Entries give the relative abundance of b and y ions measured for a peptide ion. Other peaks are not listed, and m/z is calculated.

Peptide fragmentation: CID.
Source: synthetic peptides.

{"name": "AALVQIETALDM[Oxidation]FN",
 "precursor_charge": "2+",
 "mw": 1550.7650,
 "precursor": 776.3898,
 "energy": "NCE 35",
 "peaks": [[1419.719,20,"b13+"],[1296.614,20,"y11+"],[1272.650,50,"b12+"],[1197.546,70,"y10+"],[1125.615,30,"b11+"],[1069.487,80,"y9+"],[1010.588,190,"b10+"],[956.403,110,"y8+"],[897.504,100,"b9+"],[827.360,130,"y7+"],[826.467,70,"b8+"],[726.313,160,"y6+"],[725.419,999,"b7+"],[655.276,130,"y5+"],[596.377,120,"b6+"],[542.192,130,"y4+"],[483.293,30,"b5+"],[427.165,30,"y3+"],[355.234,40,"b4+"],[280.129,20,"y2+"],[256.166,10,"b3+"]]}

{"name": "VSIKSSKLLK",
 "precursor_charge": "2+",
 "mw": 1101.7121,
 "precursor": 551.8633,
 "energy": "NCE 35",
 "peaks": [[956.614,560,"b9+"],[916.619,97,"y8+"],[843.530,195,"b8+"],[803.535,512,"y7+"],[730.446,146,"b7+"],[675.440,999,"y6+"],[602.351,49,"b6+"],[588.408,122,"y5+"],[515.319,97,"b5+"],[502.329,828,"y9++"],[501.376,49,"y4+"],[478.811,219,"b9++"],[458.813,634,"y8++"],[428.287,49,"b4+"],[422.269,73,"b8++"],[402.271,122,"y7++"],[373.281,122,"y3+"],[260.197,122,"y2+"],[187.108,49,"b2+"]]}

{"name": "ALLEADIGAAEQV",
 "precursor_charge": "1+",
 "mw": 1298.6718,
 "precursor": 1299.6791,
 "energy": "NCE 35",
 "peaks": [[1182.600,909,"b12+"],[1115.558,80,"y11+"],[1054.542,999,"b11+"],[1002.474,50,"y10+"],[925.499,619,"b10+"],[873.431,60,"y9+"],[854.462,669,"b9+"],[802.394,90,"y8+"],[783.425,150,"b8+"],[726.403,390,"b7+"],[687.367,110,"y7+"],[613.319,110,"b6+"],[574.283,100,"y6+"],[427.255,10,"b4+"]]}

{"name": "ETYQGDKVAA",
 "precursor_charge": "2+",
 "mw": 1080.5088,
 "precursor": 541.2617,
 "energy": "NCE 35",
 "peaks": [[992.468,50,"b9+"],[921.431,470,"b8+"],[851.426,90,"y8+"],[822.363,100,"b7+"],[694.268,130,"b6+"],[688.362,90,"y7+"],[579.241,30,"b5+"],[560.304,370,"y6+"],[522.219,100,"b4+"],[503.282,70,"y5+"],[496.738,999,"b9++"],[476.740,60,"y9++"],[461.219,230,"b8++"],[426.217,120,"y8++"],[411.685,130,"b7++"],[394.161,70,"b3+"],[388.255,90,"y4+"],[344.685,30,"y7++"],[260.160,30,"y3+"],[231.098,30,"b2+"],[161.092,110,"y2+"]]}